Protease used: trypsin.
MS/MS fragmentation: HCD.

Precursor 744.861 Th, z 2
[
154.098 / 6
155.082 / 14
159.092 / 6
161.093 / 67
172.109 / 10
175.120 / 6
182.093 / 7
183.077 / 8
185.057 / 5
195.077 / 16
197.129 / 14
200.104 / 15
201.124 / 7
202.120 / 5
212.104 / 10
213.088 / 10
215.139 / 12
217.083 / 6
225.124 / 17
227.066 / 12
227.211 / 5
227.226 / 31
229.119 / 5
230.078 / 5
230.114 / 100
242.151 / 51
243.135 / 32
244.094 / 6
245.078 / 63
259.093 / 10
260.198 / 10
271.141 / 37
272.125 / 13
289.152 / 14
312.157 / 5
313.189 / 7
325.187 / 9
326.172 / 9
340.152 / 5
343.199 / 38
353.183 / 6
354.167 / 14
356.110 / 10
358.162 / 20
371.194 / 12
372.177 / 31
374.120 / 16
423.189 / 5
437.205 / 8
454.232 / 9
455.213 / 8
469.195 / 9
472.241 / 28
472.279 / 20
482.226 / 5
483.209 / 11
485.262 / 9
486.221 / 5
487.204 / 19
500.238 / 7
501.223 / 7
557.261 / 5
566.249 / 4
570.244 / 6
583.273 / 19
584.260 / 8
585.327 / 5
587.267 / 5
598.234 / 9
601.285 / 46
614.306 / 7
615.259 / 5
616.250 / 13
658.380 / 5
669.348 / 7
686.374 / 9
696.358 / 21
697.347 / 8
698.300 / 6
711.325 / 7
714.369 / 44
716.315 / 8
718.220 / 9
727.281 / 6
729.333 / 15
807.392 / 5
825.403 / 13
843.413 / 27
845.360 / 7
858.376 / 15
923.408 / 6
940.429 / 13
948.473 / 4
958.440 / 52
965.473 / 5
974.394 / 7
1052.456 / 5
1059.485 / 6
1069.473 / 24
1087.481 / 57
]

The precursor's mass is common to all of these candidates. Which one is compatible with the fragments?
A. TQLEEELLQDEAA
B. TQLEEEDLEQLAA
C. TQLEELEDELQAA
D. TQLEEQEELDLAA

Candidate C.

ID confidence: 99%
What each peak is:
* 230.114 = b(2)
* 161.093 = y(2)
* 245.078 = int ED
* 1087.481 = b(9)
* 958.440 = b(8)
* 242.151 = int QL
* 601.285 = b(5)
* 714.369 = b(6)
* 343.199 = b(3)
* 271.141 = y(3)-H2O
* 243.135 = int LE
* 372.177 = int LEE
* 472.241 = b(4)
* 843.413 = b(7)
* 1069.473 = b(9)-H2O
* 696.358 = b(6)-H2O
* 358.162 = int LED
* 487.204 = int ELED
* 583.273 = b(5)-H2O
* 225.124 = int LE-H2O
* 374.120 = int EDE
* 200.104 = int QA
* 289.152 = y(3)
* 354.167 = int LEE-H2O
* 940.429 = b(8)-H2O
* 272.125 = y(3)-NH3
* 825.403 = b(7)-H2O
* 215.139 = int LE-CO
* 371.194 = int QLE
* 227.066 = int ED-H2O
* 259.093 = int EE
* 356.110 = int EDE-H2O
* 172.109 = int QA-CO
* 212.104 = b(2)-H2O
* 213.088 = b(2)-NH3
* 325.187 = b(3)-H2O
* 326.172 = b(3)-NH3
* 485.262 = int LEEL
* 686.374 = a(6)
* 454.232 = b(4)-H2O
* 697.347 = b(6)-NH3
* 455.213 = b(4)-NH3
* 584.260 = b(5)-NH3
* 500.238 = int QLEE
* 313.189 = int LQA
* 501.223 = int EELE
* 217.083 = int ED-CO
* 1059.485 = a(9)
* 353.183 = int QLE-H2O
* 486.221 = int DELQ
* 202.120 = a(2)
* 340.152 = int LED-H2O